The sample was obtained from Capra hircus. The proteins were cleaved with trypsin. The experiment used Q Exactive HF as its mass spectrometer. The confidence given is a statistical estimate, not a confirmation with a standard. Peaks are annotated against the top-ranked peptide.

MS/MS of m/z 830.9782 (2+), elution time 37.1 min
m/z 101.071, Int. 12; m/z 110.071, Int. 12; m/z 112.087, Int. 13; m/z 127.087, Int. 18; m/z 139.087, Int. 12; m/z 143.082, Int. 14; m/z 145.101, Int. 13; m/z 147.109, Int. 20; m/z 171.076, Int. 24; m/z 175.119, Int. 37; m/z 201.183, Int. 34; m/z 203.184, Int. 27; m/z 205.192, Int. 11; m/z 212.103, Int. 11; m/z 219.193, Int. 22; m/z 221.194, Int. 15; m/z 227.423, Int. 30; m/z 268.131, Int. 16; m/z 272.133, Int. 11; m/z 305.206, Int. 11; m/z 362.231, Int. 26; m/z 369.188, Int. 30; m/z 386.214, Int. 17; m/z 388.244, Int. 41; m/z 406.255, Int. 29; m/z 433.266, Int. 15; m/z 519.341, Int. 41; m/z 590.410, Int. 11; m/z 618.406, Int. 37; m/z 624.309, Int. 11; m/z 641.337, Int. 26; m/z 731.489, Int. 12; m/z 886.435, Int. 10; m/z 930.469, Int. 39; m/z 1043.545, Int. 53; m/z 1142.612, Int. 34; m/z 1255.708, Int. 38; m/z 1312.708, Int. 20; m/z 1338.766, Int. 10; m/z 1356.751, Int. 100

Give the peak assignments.
y1 +R 175.119
y3 +PN 386.214
y6 +PAS 641.337
y9 +TST 930.469
y10 +I 1043.545
y11 +V 1142.612
y12 +L 1255.708
b1 +[iTRAQ8plex]-T 406.255
b2 +L 519.341
b3 +V 618.406
b4 +I 731.489
y2-17 272.133
y3-17 369.188
y6-17 624.309
a3 590.410
int. PN 212.103
immonium R-17 112.087

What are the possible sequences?
  [iTRAQ8plex]-TLVITSTPASPNR	0.99

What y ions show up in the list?
y1, y3, y6, y9, y10, y11 and y12.

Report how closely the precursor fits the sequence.
The m/z calculates to 830.9804, so the error is -2.6 ppm.